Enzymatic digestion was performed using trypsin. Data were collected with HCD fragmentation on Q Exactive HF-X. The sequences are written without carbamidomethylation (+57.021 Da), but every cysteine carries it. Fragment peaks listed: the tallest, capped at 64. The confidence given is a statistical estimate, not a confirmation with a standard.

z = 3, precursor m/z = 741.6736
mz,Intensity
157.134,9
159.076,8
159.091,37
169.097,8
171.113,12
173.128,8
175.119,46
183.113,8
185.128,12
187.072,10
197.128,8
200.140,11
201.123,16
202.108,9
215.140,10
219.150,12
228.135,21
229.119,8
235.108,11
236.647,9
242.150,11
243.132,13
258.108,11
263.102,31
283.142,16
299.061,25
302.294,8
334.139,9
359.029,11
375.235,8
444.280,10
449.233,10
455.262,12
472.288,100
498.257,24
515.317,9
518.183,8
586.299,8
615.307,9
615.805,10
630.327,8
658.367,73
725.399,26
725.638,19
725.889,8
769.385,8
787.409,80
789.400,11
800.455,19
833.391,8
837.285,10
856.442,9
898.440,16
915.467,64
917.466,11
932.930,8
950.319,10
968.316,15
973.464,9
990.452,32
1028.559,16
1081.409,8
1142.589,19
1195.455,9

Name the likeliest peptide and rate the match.
- FDASDEDGMINLQEWPTVR, probability 99%

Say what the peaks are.
int AS 159.076
immonium W 159.091
int TV-CO 173.128
y1+ 175.119
int TV-H2O 183.113
int DA 187.072
int TV 201.123
y4-NH3++ 228.135
a2+ 235.108
y4++ 236.647
int LQ 242.150
int QE 258.108
b2+ 263.102
b3+ 334.139
y3+ 375.235
y7-H2O++ 449.233
y4-NH3+ 455.262
y4+ 472.288
b5-H2O+ 518.183
y5+ 658.367
y6+ 787.409
b8+ 837.285
y7-NH3+ 898.440
y7+ 915.467
b9-H2O+ 950.319
y8+ 1028.559
b10+ 1081.409
y9+ 1142.589
b11+ 1195.455

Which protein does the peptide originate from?
Alkaline phosphatase (Esi_0016_0048, D7FLI4), residues 253 to 271.

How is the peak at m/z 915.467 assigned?
The peak at m/z 915.467 is y7+: the last 7 residues (QEWPTVR), charge 1+.

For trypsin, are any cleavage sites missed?
No missed sites.